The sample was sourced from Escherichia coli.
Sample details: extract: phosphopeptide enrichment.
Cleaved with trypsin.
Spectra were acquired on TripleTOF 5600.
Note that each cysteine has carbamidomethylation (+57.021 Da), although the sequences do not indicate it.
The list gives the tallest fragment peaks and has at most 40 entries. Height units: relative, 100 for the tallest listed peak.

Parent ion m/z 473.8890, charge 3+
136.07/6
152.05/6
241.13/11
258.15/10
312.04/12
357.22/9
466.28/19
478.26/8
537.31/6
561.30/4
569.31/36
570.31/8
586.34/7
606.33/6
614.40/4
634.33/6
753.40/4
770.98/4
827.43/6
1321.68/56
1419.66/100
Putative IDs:
- TRVPDM[+15.9949]S[+79.9663]AYRK 0.99
PTMs: oxidation on M6 and phosphorylation on S7
Precursor mass error: +5.2 ppm
Explained intensity: 30%
Protein match: Leucine-responsive regulatory protein (lrp, P0ACJ2)
Organism: Escherichia coli
Observed mass: 1418.645 Da
Peak identities: 241.13: b2-NH3; 258.15: b2; 357.22: b3; 466.28: y3; 537.31: y4; 569.31: b5; 606.33: y5-H3PO4